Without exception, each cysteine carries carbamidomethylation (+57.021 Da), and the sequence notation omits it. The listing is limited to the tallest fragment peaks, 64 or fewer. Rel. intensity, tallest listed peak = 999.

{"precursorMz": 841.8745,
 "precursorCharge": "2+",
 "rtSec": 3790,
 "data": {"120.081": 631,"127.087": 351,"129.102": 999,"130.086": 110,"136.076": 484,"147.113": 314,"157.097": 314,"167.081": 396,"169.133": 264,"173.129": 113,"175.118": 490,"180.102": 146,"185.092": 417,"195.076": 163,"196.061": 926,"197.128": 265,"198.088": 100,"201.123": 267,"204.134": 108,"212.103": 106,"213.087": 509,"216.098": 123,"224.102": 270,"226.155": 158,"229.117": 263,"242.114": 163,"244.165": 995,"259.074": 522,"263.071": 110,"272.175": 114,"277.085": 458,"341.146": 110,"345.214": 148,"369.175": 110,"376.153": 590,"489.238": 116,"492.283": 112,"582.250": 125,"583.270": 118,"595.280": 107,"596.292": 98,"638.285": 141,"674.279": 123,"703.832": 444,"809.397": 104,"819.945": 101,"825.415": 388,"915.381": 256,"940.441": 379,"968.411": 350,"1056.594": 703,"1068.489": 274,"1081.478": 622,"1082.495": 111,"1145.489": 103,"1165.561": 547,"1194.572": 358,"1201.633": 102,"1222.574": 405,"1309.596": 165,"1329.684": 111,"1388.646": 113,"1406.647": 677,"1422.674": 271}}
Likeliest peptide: EM[Oxidation]PSGPGADFADFTPK (confidence 0.99)
Elemental formula: C74H107N17O26S
Theoretical neutral mass: 1681.7294 Da
Error: +3.0 ppm
Matched intensity: 48%
Organism: Dreissena polymorpha
Stretches of unproven order: E1-M2, G7-A8, F10-D12
Marked peaks: immonium F = 120.08, y1-H2O+ = 129.10, y1-NH3+ = 130.09, y1+ = 147.11, int(GPG) = 212.10, b2-CH4SO+ = 213.09, int(PSG-H2O) = 224.10, y2-H2O+ = 226.16, int(PSG) = 242.11, y2+ = 244.17, b2-H2O+ = 259.07, b2+ = 277.09, int(PGAD) = 341.15, y3+ = 345.21, y4+ = 492.28, y11++ = 583.27, y14++ = 703.83, y7+ = 825.42, y8+ = 940.44, y10+ = 1068.49, y11+ = 1165.56, y12+ = 1222.57, y13+ = 1309.60, y14-H2O+ = 1388.65, y14+ = 1406.65

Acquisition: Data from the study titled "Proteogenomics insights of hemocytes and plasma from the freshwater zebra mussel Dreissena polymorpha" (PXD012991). The analysed material came from Dreissena polymorpha. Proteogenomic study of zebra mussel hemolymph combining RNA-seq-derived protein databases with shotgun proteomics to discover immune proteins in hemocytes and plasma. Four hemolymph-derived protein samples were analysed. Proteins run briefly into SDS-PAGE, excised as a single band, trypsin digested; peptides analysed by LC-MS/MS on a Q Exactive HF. The peptides result from digestion with trypsin.